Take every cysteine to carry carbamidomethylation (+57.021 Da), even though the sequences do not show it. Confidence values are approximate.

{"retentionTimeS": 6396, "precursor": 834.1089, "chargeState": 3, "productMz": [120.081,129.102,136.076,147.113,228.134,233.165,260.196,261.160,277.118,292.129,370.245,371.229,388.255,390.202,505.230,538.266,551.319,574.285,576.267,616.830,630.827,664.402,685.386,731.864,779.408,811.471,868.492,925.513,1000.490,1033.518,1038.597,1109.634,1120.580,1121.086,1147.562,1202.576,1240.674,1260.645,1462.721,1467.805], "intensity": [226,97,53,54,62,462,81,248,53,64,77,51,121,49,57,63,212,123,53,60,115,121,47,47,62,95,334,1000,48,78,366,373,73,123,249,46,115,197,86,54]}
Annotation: y8 (925.513); a2 (233.165); y10 (1109.634); y9 (1038.597); y7 (868.492); b10 (1147.562); b2 (261.160); imm F (120.081); y4 (551.319); b11 (1260.645); b10++ (574.285); y20++ 13C (1121.086); y5 (664.402); y3 (388.255); b11++ (630.827); y11 (1240.674); y1-H2O (129.102); y6 (811.471); b13 (1462.721); y2 (260.196); b9 (1033.518); y3-H2O (370.245); y20++ (1120.580); int. YQ (292.129); b14-H2O++ (779.408); int. LN (228.134); b4 (505.230); y13 (1467.805); y1 (147.113); imm Y (136.076); b5 (576.267); int. FE (277.118); y3-NH3 (371.229); b3 (390.202); b13++ (731.864)
Plausible peptides:
  LFEDATDKLNLMALGGFLYQLK	almost certain
Modifications: none
Calculated mass: 2499.3083 Da
Mass error: -1.4 ppm
Bond coverage: 17 of 21
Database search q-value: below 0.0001
From protein: Brefeldin A-inhibited guanine nucleotide-exchange protein 3 (ARFGEF3, Q5TH69)
Position in protein: 1124-1145
Order not shown by the fragments: L1-F2, T6-L9

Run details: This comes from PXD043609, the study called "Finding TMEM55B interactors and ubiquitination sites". The sample derives from Homo sapiens. Conditions of this sample: strain: U2OS; material: cells; genotype: overexpression of TMEM55B-GFP; extract: GFP immunoprecipitation, gel bands. For digestion, trypsin was used. Instrument: Orbitrap Fusion Lumos, HCD.